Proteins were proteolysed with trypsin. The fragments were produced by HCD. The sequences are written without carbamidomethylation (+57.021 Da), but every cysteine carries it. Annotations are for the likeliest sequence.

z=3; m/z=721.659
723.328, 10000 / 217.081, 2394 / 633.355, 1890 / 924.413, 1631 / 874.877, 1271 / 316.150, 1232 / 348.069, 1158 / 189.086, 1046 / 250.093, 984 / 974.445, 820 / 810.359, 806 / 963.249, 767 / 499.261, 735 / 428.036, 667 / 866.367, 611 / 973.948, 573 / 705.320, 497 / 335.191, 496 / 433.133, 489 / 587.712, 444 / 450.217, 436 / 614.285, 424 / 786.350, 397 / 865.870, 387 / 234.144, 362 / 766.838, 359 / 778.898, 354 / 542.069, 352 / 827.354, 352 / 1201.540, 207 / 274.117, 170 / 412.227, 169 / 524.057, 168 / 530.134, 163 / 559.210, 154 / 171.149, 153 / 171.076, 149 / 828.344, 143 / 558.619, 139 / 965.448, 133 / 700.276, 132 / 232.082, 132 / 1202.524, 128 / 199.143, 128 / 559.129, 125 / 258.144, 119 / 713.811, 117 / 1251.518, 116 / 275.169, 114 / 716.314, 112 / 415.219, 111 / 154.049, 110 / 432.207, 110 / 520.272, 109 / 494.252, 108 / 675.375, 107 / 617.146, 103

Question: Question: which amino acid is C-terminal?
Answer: Lysine, i.e. K.

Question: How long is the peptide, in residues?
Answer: It has 19 residues.

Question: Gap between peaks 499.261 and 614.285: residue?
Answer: With a residue mass of 115.027, asparagine (N) with deamidation matches the gap of 115.024.

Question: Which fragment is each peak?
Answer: a2 189.09; b2 217.08; y2-NH3 258.14; y2 275.17; b3 316.15; y3 412.23; b4 415.22; y4 499.26; y5 614.29; y12++ 716.31; y13++ 766.84; y14++ 810.36; y15-H2O++ 865.87; y15-NH3++ 866.37; y15++ 874.88; y16++ 924.41; y17++ 973.95; y17++ isotope 974.45; y10 1201.54

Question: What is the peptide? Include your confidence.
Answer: SEVVESTTESQDKEN(deam)SHQK (highly likely)

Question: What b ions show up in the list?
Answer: b2, b3 and b4.

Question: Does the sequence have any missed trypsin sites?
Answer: 1 (after K13).

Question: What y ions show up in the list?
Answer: y2, y3, y4, y5, y10, y12, y13, y14, y15, y16 and y17.